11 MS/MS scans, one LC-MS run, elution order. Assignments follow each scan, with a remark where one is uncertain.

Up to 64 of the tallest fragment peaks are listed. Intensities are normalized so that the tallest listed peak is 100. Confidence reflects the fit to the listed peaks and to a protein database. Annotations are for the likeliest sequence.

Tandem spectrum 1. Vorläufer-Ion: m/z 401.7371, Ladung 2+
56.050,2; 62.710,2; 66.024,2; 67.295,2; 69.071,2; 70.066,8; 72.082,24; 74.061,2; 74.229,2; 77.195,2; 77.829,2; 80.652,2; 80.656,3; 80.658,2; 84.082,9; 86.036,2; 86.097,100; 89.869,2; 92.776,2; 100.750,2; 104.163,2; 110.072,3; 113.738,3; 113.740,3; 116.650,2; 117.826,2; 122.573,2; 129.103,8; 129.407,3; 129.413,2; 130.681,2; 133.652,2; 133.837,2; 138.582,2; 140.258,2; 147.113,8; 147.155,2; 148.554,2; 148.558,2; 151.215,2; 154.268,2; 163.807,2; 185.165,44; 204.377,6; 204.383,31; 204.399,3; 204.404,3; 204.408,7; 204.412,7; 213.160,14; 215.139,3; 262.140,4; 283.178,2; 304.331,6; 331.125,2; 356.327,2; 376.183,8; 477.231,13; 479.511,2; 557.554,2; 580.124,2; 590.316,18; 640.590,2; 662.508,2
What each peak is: nothing assigned
Possible sequences: none found
Precursor neutral mass: 801.460 Da

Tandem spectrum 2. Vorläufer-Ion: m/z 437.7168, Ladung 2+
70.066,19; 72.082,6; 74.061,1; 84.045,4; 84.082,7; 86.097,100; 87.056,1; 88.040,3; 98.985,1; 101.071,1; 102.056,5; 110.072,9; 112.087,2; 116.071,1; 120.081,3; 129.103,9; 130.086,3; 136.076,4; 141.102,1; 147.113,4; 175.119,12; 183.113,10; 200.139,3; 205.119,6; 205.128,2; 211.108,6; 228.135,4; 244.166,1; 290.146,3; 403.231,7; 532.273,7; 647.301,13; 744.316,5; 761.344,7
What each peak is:
84.045 E-H2O immonium
86.097 L/I immonium
87.056 N immonium
88.040 D immonium
102.056 E immonium
112.087 R-NH3 immonium
175.119 y1
200.139 a2
211.108 b2-NH3
228.135 b2
290.146 y2
403.231 y3
532.273 y4
647.301 y5
744.316 y6-NH3
761.344 y6
Possible sequences:
* LNDELDR (98%)
Molecular formula: C35H59N11O15
Precursor error: -0.2 ppm
Share of listed intensity explained: 67%
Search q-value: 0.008
Precursor neutral mass: 873.419 Da

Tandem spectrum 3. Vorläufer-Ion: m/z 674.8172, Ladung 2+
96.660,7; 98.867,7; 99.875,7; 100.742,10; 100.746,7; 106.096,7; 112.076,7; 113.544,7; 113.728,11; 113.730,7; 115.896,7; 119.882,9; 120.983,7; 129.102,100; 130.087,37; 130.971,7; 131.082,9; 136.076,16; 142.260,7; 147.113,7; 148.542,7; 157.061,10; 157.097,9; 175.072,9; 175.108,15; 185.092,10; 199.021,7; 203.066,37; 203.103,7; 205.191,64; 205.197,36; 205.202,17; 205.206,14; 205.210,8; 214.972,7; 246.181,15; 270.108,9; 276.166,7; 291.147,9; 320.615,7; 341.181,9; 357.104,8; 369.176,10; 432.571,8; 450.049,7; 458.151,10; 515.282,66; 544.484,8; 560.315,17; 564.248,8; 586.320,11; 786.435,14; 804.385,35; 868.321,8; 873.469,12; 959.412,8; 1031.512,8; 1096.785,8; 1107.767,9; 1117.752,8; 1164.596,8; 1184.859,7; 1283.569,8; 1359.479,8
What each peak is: nothing assigned
Possible sequences: no peptide assigned
Precursor neutral mass: 1347.620 Da

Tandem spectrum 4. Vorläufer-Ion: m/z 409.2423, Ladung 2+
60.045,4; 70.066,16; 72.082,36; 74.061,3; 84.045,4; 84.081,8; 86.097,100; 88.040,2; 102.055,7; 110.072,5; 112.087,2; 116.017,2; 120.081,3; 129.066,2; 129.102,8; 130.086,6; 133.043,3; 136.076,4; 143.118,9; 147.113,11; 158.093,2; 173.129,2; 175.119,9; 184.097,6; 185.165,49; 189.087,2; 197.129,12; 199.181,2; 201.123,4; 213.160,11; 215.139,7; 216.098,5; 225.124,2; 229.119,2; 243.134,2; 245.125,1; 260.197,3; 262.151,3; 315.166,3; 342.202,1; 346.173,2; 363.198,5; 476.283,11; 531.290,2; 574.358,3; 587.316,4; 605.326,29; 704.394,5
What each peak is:
60.045 S immonium
72.082 V immonium
74.061 T immonium
84.045 E-H2O immonium
86.097 L/I immonium
102.055 E immonium
112.087 R-NH3 immonium
158.093 y1-NH3
175.119 y1
185.165 a2
189.087 TS internal
197.129 LT-H2O internal
201.123 VE-CO internal
213.160 b2
215.139 LT internal
225.124 EL-H2O internal
229.119 VE internal
243.134 EL internal
245.125 y2-NH3
262.151 y2
342.202 b3
346.173 y3-NH3
363.198 y3
476.283 y4
587.316 y5-H2O
605.326 y5
704.394 y6
Possible sequences:
* LVELTSR (95%)
Molecular formula: C35H64N10O12
Precursor error: -0.6 ppm
Share of listed intensity explained: 75%
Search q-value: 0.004
Precursor neutral mass: 816.470 Da

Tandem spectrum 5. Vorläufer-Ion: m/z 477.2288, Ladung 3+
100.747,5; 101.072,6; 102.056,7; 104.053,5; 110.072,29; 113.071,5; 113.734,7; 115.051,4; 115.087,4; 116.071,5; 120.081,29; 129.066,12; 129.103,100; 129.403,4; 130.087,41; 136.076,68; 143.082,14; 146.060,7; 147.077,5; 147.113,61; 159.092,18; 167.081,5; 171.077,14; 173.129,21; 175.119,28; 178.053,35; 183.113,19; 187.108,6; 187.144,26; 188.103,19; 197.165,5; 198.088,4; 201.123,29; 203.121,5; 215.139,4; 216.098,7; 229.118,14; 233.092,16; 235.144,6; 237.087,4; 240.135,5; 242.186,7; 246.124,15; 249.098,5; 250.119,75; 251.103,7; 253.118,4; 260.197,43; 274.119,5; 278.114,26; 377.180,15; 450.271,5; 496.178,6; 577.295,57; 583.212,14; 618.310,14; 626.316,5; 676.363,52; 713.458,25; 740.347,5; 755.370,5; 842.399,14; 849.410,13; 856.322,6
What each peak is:
101.072 Q immonium
110.072 H immonium
129.103 y1-H2O
130.087 y1-NH3
147.113 y1
159.092 W immonium
188.103 a2
198.088 b2-H2O
216.098 b2
242.186 y2-H2O
260.197 y2
496.178 HDQD internal
618.310 y5
755.370 y6
842.399 y7
Possible sequences:
* NTVSWSHDQDLK (95%)
Molecular formula: C61H92N18O22
Precursor error: +0.8 ppm
Share of listed intensity explained: 33%
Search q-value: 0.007
Precursor neutral mass: 1428.665 Da

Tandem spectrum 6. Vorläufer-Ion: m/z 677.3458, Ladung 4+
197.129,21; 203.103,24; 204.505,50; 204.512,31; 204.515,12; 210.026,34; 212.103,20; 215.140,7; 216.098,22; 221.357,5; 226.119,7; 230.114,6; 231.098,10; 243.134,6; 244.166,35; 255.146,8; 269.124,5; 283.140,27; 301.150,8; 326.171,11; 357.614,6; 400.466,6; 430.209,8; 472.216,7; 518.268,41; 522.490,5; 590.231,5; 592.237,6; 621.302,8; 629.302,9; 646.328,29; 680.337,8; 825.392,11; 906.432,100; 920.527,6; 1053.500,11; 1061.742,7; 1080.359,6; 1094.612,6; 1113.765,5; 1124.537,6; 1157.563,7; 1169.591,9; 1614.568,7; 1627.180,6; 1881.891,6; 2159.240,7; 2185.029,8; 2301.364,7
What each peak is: nothing assigned
Possible sequences: none found
Precursor neutral mass: 2705.354 Da

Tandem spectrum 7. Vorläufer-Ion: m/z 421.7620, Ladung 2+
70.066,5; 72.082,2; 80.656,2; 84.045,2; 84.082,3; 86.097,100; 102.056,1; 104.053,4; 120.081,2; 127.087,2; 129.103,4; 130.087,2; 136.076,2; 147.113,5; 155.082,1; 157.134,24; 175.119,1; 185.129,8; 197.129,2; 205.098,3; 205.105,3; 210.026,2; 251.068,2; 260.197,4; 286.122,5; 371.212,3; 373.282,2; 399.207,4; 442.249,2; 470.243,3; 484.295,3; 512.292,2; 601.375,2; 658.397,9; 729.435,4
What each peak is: nothing assigned
Possible sequences: unidentified
Precursor neutral mass: 841.509 Da

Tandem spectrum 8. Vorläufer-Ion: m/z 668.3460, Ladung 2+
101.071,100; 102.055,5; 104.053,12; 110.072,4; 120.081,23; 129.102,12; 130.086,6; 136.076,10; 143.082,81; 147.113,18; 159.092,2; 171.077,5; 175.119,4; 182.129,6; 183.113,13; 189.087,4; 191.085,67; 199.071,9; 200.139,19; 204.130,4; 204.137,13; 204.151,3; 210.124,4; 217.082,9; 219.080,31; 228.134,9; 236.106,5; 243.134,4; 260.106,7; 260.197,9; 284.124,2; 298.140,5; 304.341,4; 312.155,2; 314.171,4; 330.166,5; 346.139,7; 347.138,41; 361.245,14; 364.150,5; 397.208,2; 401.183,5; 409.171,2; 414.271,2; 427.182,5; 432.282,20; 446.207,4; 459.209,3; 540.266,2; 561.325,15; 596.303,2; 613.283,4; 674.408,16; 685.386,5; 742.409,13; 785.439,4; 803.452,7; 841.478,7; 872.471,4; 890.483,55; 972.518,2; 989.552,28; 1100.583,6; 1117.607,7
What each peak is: nothing assigned
Possible sequences: none found
Precursor neutral mass: 1334.677 Da

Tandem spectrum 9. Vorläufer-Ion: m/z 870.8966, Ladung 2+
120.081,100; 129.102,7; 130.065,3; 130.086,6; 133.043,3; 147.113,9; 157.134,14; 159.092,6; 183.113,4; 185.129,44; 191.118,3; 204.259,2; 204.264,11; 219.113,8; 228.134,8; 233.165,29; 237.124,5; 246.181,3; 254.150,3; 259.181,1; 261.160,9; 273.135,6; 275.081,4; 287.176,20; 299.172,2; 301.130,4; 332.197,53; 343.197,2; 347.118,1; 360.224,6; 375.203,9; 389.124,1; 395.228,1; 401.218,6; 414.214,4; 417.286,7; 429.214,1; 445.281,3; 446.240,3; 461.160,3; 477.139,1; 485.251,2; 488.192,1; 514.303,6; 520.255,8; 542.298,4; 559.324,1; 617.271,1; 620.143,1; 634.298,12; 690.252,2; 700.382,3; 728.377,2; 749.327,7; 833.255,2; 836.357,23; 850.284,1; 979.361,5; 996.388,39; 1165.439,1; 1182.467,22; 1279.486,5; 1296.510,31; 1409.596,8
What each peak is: nothing assigned
Possible sequences: no peptide assigned
Precursor neutral mass: 1739.779 Da

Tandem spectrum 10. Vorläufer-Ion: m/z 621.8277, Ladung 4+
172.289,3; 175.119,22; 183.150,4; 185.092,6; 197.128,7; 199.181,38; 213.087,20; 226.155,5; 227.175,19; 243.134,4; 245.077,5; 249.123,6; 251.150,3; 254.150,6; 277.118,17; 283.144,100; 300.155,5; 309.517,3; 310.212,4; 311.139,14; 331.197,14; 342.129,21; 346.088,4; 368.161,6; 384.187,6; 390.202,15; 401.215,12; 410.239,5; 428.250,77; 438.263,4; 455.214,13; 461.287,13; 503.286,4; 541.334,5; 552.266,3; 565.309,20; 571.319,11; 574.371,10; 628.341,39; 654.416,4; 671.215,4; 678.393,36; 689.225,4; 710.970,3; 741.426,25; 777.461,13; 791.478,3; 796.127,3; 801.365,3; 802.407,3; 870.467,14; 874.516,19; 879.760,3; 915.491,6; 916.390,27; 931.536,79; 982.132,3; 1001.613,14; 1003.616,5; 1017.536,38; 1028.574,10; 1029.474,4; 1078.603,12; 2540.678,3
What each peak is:
331.197 y3
410.239 y4-H2O
428.250 y4
541.334 y5
654.416 y6
791.478 y7
801.365 b7
916.390 b8
1001.613 y9
1029.474 b9
Possible sequences:
* VKLDDDDDLPDELPIHLIPPSK (90%)
Molecular formula: C111H178N26O38
Precursor error: +0.9 ppm
Share of listed intensity explained: 17%
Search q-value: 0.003
Precursor neutral mass: 2483.282 Da

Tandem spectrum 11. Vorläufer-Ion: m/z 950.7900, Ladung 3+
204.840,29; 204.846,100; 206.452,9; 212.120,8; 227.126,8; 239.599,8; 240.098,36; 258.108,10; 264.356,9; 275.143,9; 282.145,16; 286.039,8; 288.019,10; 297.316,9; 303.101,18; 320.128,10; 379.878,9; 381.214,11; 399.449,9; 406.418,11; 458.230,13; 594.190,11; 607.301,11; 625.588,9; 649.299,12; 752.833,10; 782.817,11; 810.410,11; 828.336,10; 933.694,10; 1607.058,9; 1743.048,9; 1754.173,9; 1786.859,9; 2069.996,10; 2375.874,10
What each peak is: nothing assigned
Possible sequences: unidentified
Precursor neutral mass: 2849.348 Da

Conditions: The protease here was trypsin. Which instrument? Q Exactive.